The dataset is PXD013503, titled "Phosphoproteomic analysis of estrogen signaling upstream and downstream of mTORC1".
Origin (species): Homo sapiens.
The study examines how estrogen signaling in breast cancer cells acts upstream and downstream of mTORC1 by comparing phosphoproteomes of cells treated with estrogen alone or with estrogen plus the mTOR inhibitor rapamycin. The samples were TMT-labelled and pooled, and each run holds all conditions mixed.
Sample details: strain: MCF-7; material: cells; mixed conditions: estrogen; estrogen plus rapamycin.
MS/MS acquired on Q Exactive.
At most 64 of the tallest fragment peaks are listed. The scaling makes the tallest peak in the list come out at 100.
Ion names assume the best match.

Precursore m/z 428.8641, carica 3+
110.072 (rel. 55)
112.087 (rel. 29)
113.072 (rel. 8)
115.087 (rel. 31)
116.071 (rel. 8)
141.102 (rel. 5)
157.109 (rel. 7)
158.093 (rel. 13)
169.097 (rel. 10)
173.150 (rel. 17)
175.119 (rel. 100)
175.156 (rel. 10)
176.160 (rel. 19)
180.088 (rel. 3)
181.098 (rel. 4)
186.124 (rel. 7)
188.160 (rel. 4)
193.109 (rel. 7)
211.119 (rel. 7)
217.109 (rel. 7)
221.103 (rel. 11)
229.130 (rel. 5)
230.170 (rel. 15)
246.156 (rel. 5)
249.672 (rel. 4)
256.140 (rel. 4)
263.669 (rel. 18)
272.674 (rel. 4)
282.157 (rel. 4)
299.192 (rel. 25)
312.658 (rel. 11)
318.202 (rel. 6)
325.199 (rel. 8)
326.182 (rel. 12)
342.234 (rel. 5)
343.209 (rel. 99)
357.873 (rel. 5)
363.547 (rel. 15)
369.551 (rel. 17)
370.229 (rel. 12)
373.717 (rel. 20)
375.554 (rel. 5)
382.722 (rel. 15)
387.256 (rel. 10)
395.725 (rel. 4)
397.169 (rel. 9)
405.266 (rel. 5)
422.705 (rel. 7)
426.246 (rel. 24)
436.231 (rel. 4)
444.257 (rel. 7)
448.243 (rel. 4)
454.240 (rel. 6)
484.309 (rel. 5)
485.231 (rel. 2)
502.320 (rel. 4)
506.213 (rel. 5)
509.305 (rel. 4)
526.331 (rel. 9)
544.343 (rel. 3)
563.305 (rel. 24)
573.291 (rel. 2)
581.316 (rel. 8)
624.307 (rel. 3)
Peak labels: y1 +R (175.119) | y2 +A (246.156) | y3 +P (343.209) | y5 3+ +HT[Phospho] (221.103) | b1 +[TMT6plex]-S[Phospho] (397.169) | b3 +AR (624.307) | b3 2+ (312.658) | y1-H2O (157.109) | y1-NH3 (158.093) | y2-NH3 (229.130) | y3-H2O (325.199) | y3-NH3 (326.182) | y4-H3PO4 (426.246) | y4-H2O (506.213) | y5-H3PO4 (563.305) | y5-H3PO4 2+ (282.157) | y7-H3PO4 2+ (395.725) | b2-H3PO4 (370.229) | b3-H3PO4 (526.331) | b3-H3PO4 2+ (263.669) | b5-H3PO4 2+ (422.705) | PA-CO internal (141.102) | PA internal (169.097) | immonium H (110.072) | immonium R-NH3 (112.087) | tag ion (230.170)
Call: [TMT6plex]-S[Phospho]ARHT[Phospho]PAR
Assignment confidence: firm, 99%
PTMs: a TMT 6/10/11-plex tag on the N-terminus, phosphorylation on S1 and phosphorylation on T5 | Theoretical neutral mass: 1283.5740 Da | Precursor mass error: -2.7 ppm | From protein: Transformer-2 protein homolog beta (TRA2B, P62995) | Protein's organism: Homo sapiens